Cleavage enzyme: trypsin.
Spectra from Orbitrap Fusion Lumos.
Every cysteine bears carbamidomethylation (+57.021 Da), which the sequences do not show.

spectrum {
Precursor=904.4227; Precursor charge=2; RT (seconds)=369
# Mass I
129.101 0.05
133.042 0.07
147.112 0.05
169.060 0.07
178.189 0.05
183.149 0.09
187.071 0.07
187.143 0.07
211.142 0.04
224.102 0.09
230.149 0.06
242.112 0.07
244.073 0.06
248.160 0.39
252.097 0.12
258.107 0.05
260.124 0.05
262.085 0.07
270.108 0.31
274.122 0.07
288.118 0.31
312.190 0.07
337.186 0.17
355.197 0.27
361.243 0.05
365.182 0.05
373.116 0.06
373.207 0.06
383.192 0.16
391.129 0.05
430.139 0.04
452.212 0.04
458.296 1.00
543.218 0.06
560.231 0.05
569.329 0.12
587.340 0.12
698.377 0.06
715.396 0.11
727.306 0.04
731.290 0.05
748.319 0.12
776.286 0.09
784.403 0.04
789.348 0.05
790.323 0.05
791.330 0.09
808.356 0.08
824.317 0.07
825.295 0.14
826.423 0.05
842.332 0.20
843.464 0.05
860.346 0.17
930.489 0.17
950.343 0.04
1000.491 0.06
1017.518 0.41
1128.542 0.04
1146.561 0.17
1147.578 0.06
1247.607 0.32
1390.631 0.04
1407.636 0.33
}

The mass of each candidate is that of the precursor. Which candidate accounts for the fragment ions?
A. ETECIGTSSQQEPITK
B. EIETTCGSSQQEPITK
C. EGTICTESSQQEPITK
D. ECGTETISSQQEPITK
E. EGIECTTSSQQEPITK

C, EGTICTESSQQEPITK. Matched ions (b and y): 10 for A, 10 for B, 14 for C, 10 for D and 11 for E.

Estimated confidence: secure, 99%
Annotated peaks: 147.112 (y1), 248.160 (y2), 361.243 (y3), 458.296 (y4), 587.340 (y5), 715.396 (y6), 930.489 (y8), 1017.518 (y9), 1146.561 (y10), 1247.607 (y11), 1407.636 (y12), 187.071 (b2), 288.118 (b3), 791.330 (b7), 129.101 (y1-H2O), 230.149 (y2-H2O), 569.329 (y5-H2O), 698.377 (y6-NH3), 826.423 (y7-NH3), 1000.491 (y9-NH3), 1128.542 (y10-H2O), 169.060 (b2-H2O), 270.108 (b3-H2O), 383.192 (b4-H2O), 543.218 (b5-H2O), 860.346 (b8-H2O), 260.124 (a3), 183.149 (internal PI-CO), 211.142 (internal PI), 244.073 (internal CT-H2O), 258.107 (internal QE), 262.085 (internal CT), 274.122 (internal IC), 312.190 (internal PIT), 373.116 (internal CTE-H2O), 391.129 (internal CTE), 133.042 (imm(C(cam)))